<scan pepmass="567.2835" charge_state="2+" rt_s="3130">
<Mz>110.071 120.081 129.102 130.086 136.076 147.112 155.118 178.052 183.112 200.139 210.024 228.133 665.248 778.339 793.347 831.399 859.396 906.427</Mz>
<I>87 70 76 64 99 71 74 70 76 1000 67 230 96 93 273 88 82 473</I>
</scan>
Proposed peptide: NIIGYFEQK, carrying a sodium ion in place of a proton (+21.982 Da) at an undetermined site
Reliability: fairly confident, 90%
Species: Homo sapiens
Interpreted peaks: [(120.081, "Imm-F"), (129.102, "y_1-18"), (130.086, "y_1-17"), (136.076, "Imm-Y"), (147.112, "y_1"), (200.139, "a_2"), (228.133, "b_2"), (793.347, "y_6"), (831.399, "a_7"), (859.396, "b_7"), (906.427, "y_7")]

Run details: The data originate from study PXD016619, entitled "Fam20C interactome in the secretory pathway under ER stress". This sample is of Homo sapiens origin. The study asks how the secretory pathway kinase Fam20C acts during ER stress. HepG2 cells expressing FLAG-tagged Fam20C were treated with DMSO or thapsigargin, and Fam20C-interacting proteins were immunoprecipitated and identified by LC-MS/MS. PDI immunoprecipitates were also analysed to map phosphorylation sites. Conditions of this sample: strain: HepG2; material: cells; genotype: FLAG-tagged Fam20C overexpression; extract: anti-FLAG immunoprecipitation, in-gel digest. Protease: trypsin. Instrument: Q Exactive (fragmentation by HCD).